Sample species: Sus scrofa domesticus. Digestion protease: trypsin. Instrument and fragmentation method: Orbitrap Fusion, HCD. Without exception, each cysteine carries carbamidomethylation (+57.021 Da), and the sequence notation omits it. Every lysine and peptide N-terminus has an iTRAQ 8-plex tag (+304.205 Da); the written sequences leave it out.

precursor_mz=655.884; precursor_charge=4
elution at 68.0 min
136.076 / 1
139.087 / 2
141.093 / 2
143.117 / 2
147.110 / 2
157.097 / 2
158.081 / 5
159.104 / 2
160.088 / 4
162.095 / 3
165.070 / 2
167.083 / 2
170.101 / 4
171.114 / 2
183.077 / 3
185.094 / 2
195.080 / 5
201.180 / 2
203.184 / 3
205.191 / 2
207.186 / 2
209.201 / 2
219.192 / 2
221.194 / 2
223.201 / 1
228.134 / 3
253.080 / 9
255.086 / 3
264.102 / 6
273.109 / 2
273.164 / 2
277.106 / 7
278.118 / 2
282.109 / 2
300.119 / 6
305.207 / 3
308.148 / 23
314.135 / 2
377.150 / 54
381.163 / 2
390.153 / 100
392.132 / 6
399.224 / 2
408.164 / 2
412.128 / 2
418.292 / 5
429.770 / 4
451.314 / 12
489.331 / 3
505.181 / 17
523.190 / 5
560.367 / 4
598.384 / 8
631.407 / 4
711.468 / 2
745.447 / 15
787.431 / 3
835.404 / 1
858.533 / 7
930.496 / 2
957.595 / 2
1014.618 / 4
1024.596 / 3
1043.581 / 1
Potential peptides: {"IAAANLVGIGLPSDPSELFK": "firm"}
Chemical formula: C106[13C]14H198N28[15N]2O34; Intensity explained: 17%; Observed mass: 2619.507 Da
Fragment ions:
y1 +K 451.314
y2 +F 598.384
y3 +L 711.468
y6 +PSE 1024.596
b1 +I 418.292
b2 +A 489.331
b3 +A 560.367
b4 +A 631.407
b5 +N 745.447
b6 +L 858.533
b7 +V 957.595
b8 +G 1014.618